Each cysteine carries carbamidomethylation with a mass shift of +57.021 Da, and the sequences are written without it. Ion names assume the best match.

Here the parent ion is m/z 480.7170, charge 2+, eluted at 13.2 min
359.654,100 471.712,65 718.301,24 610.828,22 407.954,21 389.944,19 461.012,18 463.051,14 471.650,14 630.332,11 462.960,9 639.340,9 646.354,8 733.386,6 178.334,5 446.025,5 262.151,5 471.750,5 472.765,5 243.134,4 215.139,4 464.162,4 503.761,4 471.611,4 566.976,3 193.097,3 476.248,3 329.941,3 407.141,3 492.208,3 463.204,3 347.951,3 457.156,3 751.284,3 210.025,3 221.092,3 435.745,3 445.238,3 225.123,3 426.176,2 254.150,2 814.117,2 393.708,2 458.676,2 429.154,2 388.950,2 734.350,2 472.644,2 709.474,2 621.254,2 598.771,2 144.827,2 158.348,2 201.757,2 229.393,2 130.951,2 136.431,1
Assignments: 262.15 is y2 +SR, 492.21 is y4 +DD, 621.25 is y5 +E, 718.30 is y6 +P, 359.65 is y6(2+), 243.13 is b2 +EL, 225.12 is b2-H2O, 215.14 is a2, 471.71 is parent-H2O(2+), 457.16 is internal PEDD
Rank 1: ELPEDDSR
Chance of being right: 0.90
Runners-up: n/a
Share of listed intensity explained: 46%
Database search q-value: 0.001
Measured neutral mass: 959.419 Da
Cleavage: one end was not made by the enzyme
Stretches of unproven order: E1-L2, S7-R8

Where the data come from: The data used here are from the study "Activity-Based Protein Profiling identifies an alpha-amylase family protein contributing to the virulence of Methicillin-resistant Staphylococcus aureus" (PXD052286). The sample originates from Staphylococcus aureus. Sample conditions: strain: USA300 JE2; material: cells; medium: tryptic soy agar with 100 mM MgCl2; time: 24 h growth; extract: streptavidin enrichment of probe-labelled proteins. Proteolysis was carried out with trypsin. Note that the data were acquired on LTQ Orbitrap with CID fragmentation.